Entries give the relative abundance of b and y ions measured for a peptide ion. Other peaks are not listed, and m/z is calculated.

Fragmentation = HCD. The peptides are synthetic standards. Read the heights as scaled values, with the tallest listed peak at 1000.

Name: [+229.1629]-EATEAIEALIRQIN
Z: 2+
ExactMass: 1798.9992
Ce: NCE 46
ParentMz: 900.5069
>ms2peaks
  133.061   90 y1
  359.213   820 b1
  430.250   340 b2
  530.305   60 y4
  531.298   250 b3
  660.340   670 b4
  713.909   50 b11++
  731.377   1000 b5
  756.473   20 y6
  827.510   60 y7
  844.461   350 b6
  956.552   30 y8
  973.504   350 b7
  1044.541   230 b8
  1140.674   30 y10
  1157.625   50 b9
  1269.716   20 y11
  1270.709   20 b10
  1370.764   20 y12
  1441.801   20 y13
//

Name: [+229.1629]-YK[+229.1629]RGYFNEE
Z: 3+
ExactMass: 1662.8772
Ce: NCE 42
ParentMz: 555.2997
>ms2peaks
  148.060   759 y1
  277.103   34 y2
  375.749   379 b2++
  393.234   241 b1
  453.800   138 b3++
  482.311   207 b4++
  563.842   414 b5++
  636.333   103 y8++
  637.377   414 b6++
  694.398   1000 b7++
  758.919   69 b8++
  914.400   34 y7
//

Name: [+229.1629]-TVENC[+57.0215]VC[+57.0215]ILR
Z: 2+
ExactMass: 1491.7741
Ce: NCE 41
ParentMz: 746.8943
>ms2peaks
  175.119   1000 y1
  288.203   170 y2
  331.218   570 b1
  401.287   100 y3
  430.286   410 b2
  559.329   470 b3
  561.318   120 y4
  660.386   100 y5
  673.372   460 b4
  820.417   100 y6
  833.402   570 b5
  932.471   240 b6
  934.460   250 y7
  1063.502   140 y8
  1092.502   170 b7
  1162.571   140 y9
//

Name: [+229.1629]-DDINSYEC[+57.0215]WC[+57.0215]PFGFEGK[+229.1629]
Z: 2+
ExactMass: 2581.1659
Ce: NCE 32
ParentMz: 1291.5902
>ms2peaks
  345.197   160 b1
  376.276   170 y1
  433.297   560 y2
  460.224   590 b2
  562.340   270 y3
  573.308   180 b3
  687.351   240 b4
  709.408   150 y4
  766.430   380 y5
  774.383   150 b5
  913.498   80 y6
  937.446   190 b6
  1010.551   1000 y7
  1066.489   320 b7
  1170.582   250 y8
  1226.520   150 b8
  1412.599   80 b9
  1572.630   150 b10
//

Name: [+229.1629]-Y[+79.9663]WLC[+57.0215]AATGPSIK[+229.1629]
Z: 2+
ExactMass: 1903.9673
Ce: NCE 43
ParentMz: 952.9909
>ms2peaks
  376.276   780 y1
  473.200   1000 b1
  489.360   190 y2
  576.392   50 y3
  659.279   390 b2
  673.445   250 y4
  730.466   300 y5
  772.363   250 b3
  831.514   150 y6
  902.551   90 y7
  932.394   190 b4
  973.588   40 y8
  1003.431   130 b5
  1074.468   80 b6
  1133.619   50 y9
  1232.537   10 b8
  1246.703   10 y10
//

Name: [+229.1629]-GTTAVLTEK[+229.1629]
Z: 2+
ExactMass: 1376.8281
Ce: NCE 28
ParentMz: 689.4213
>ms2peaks
  287.192   160 b1
  376.276   810 y1
  388.239   360 b2
  489.287   280 b3
  505.318   270 y2
  560.324   530 b4
  606.366   650 y3
  659.393   1000 b5
  719.450   930 y4
  772.477   460 b6
  818.518   490 y5
  873.524   330 b7
  889.556   320 y6
  990.603   290 y7
  1002.567   430 b8
//

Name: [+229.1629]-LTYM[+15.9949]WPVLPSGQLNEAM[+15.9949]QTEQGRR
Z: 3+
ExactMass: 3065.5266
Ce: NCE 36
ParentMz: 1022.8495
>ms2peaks
  175.119   612 y1
  258.654   163 y4++
  323.175   82 y5++
  331.220   20 y2
  343.254   980 b1
  373.699   61 y6++
  388.242   61 y3
  437.728   102 y7++
  444.302   755 b2
  516.300   306 y4
  546.764   143 y9++
  607.365   775 b3
  611.286   20 y10++
  645.343   41 y5
  668.307   41 y11++
  724.849   20 y12++
  746.390   61 y6
  754.401   898 b4
  817.389   61 y14++
  860.905   41 y15++
  874.449   61 y7
  909.432   204 y16++
  940.480   1000 b5
  1015.508   61 y18++
  1037.533   41 b6
  1064.034   326 y19++
  1092.521   61 y9
  1136.601   347 b7
  1157.074   122 y20++
  1230.592   41 y21++
  1249.685   367 b8
//

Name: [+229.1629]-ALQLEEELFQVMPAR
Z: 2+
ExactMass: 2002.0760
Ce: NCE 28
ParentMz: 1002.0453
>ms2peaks
  175.119   430 y1
  301.207   850 b1
  343.209   790 y3
  414.291   970 b2
  474.249   690 y4
  542.350   1000 b3
  573.318   240 y5
  655.434   610 b4
  701.376   280 y6
  784.477   770 b5
  848.445   410 y7
  913.519   490 b6
  1042.562   370 b7
  1090.571   330 y9
  1155.646   310 b8
  1219.614   370 y10
  1302.714   220 b9
  1348.657   370 y11
  1430.773   130 b10
  1461.741   340 y12
  1529.841   150 b11
  1589.799   220 y13
//

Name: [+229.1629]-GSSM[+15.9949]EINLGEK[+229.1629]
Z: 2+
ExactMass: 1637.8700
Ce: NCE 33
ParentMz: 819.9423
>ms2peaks
  287.192   180 b1
  374.224   170 b2
  376.276   1000 y1
  461.256   210 b3
  505.318   190 y2
  516.300   30 y7++
  562.340   640 y3
  608.291   60 b4
  675.424   280 y4
  737.334   180 b5
  789.467   450 y5
  850.418   90 b6
  902.551   250 y6
  964.461   110 b7
  1031.593   70 y7
  1077.545   80 b8
  1263.609   60 b10
//

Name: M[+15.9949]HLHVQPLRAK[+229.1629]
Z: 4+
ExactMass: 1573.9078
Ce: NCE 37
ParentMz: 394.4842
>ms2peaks
  285.102   110 b2
  302.211   80 y3++
  358.753   70 y4++
  376.276   230 y1
  393.250   70 y8+++
  398.186   110 b3
  407.279   1000 y5++
  447.313   200 y2
  471.308   260 y6++
  520.843   310 y7++
  535.245   100 b4
  589.372   120 y8++
  645.914   40 y9++
  813.551   30 y5
//

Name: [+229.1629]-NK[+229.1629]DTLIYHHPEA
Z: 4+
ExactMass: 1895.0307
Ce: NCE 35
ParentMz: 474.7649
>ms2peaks
  219.098   20 y2
  295.638   10 y5++
  316.150   140 y3
  344.213   20 b1
  351.239   130 b2++
  377.169   20 y6++
  408.753   840 b3++
  453.209   90 y4
  459.276   1000 b4++
  515.818   790 b5++
  527.636   10 b9+++
  572.361   400 b6++
  590.268   40 y5
  653.892   290 b7++
  722.422   110 b8++
  753.331   60 y6
  816.498   20 b3
  866.416   20 y7
  917.546   20 b4
  1030.630   30 b5
  1143.714   50 b6
  1306.777   80 b7
//

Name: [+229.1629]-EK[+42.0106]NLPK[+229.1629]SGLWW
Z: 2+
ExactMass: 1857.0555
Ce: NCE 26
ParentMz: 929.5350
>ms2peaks
  359.213   90 b1
  391.176   20 y2
  529.318   80 b2
  605.882   100 b6++
  643.361   80 b3
  649.398   100 b7++
  677.908   90 b8++
  734.450   690 b9++
  750.432   30 y10++
  756.445   270 b4
  827.490   1000 b10++
  1102.625   260 y7
  1215.709   30 y8
  1329.752   40 y9
  1499.857   40 y10
//

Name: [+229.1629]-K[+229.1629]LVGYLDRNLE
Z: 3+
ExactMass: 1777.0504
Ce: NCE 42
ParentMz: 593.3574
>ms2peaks
  148.060   210 y1
  261.145   120 y2
  294.218   920 b1++
  350.760   730 b2++
  400.294   500 b3++
  428.805   730 b4++
  510.336   1000 b5++
  531.289   820 y4
  566.878   310 b6++
  587.428   190 b1
  624.392   780 b7++
  646.315   110 y5
  700.512   90 b2
  759.400   110 y6
  856.602   70 b4
  922.463   70 y7
  979.484   410 y8
  1019.665   60 b5
  1078.553   180 y9
  1191.637   170 y10
//

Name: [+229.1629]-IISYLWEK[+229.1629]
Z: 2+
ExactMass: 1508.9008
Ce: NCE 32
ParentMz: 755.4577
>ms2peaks
  343.254   1000 b1
  376.276   570 y1
  456.338   590 b2
  505.318   390 y2
  543.370   390 b3
  691.398   670 y3
  706.434   400 b4
  804.482   390 y4
  819.518   610 b5
  967.545   300 y5
  1005.597   200 b6
  1054.577   730 y6
  1134.640   290 b7
  1167.661   820 y7
//